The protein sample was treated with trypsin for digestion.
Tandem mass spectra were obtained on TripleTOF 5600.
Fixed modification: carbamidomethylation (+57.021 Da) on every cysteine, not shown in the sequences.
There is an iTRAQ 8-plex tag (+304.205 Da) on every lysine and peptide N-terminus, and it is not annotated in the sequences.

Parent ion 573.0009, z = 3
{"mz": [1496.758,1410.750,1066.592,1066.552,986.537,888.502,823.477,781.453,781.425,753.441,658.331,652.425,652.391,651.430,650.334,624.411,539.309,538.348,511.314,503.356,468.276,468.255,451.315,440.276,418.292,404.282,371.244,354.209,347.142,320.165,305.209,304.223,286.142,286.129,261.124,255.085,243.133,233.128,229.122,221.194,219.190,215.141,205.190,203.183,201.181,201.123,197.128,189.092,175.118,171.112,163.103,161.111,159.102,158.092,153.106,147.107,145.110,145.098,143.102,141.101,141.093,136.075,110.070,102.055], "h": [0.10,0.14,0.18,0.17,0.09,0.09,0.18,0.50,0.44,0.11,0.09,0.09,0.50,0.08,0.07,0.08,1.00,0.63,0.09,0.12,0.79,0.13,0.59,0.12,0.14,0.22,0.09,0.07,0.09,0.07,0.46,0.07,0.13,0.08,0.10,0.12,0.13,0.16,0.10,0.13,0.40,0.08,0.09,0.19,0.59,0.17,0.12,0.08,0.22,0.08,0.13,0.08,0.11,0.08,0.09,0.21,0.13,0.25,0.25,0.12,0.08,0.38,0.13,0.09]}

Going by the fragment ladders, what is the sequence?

Precursor m/z 573.0009 at 3+ works out to 1715.981 Da neutral mass.

y fragments, read from the C-terminus, starting with one water and one proton (19.018):
y1 451.315: +432.297 = K(+304.21)
y2 538.348: +87.033 = S
y3 651.430: +113.082 = L/I
y5 823.477: +172.047 = possibly D + G (order not shown)
The gap from the last y ion to the whole peptide (MH+) is 893.51, which corresponds to a stretch that the mass alone does not identify

The b series goes from the N-terminus, and its starting value is a proton (1.007):
b1 468.276: +467.269 = Y with the terminal +304.21
b2 539.309: +71.033 = A
b3 652.391: +113.082 = L/I
b4 781.425: +129.034 = E
b ion 1066.552: +285.127 = possibly E + R (order not shown)
How far from the last b ion to MH+ minus water? 632.43 = a stretch that the mass alone does not identify

Joining the ladders at b 781.425 and y 823.477: 113.09 = L/I

Sequence with mass gaps: YALEL[172.047 Da]LSK. Read L as L or I.

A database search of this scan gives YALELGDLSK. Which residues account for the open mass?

GD accounts for the 172.047 gap (calc. 172.048).
The peptide's calculated mass is 1715.992 Da.

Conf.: 99%
Ion assignments:
451.32: y1
538.35: y2
651.43: y3
823.48: y5
468.28: b1
539.31: b2
652.39: b3
781.43: b4
1066.55: b7
440.28: a1
511.31: a2
753.44: a4
171.11: LG internal
201.12: LS internal
243.13: LE internal
102.06: imm. E
136.08: imm. Y
305.21: tag ion